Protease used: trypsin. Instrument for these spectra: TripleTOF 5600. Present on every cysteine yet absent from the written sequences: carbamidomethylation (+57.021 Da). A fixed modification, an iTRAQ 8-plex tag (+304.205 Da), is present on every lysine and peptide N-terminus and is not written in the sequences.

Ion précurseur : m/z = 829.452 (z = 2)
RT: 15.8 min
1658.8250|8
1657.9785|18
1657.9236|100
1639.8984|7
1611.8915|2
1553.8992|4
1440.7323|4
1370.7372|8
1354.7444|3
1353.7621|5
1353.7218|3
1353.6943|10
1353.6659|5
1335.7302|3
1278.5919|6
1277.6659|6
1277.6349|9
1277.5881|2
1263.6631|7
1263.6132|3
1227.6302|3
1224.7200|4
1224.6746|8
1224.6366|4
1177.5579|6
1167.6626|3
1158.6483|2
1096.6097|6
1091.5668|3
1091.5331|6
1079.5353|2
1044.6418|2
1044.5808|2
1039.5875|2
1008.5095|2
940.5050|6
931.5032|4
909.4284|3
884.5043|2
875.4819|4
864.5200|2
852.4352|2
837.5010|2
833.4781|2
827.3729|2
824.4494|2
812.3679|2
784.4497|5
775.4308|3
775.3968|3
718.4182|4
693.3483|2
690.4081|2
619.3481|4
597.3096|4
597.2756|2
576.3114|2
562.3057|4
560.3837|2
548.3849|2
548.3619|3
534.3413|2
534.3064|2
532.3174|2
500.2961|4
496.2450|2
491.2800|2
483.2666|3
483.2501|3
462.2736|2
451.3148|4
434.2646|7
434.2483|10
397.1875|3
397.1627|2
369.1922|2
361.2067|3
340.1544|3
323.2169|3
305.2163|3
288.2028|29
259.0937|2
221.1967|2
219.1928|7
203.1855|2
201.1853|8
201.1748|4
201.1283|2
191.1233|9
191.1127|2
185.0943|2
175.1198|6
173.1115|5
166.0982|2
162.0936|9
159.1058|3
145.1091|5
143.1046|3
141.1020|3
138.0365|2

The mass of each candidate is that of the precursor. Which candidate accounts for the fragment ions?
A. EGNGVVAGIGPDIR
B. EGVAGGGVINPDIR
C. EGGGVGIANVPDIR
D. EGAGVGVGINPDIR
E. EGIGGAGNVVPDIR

Answer: D

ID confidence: very likely
Fragment assignments: y1 +R 175.1198, y2 +I 288.2028, y9 940.5050, y10 +V 1039.5875, y11 +G 1096.6097, y12 +A 1167.6626, y13 +G 1224.6746, b1 +E 434.2483, b2 +G 491.2800, b3 +A 562.3057, b6 +GVG 775.4308, b8 +VG 931.5032, b9 +I 1044.5808, b10 +N 1158.6483, b12 +PD 1370.7372, y4-NH3 483.2501, y5-NH3 597.3096, b12-NH3 1353.6943, precursor 1657.9236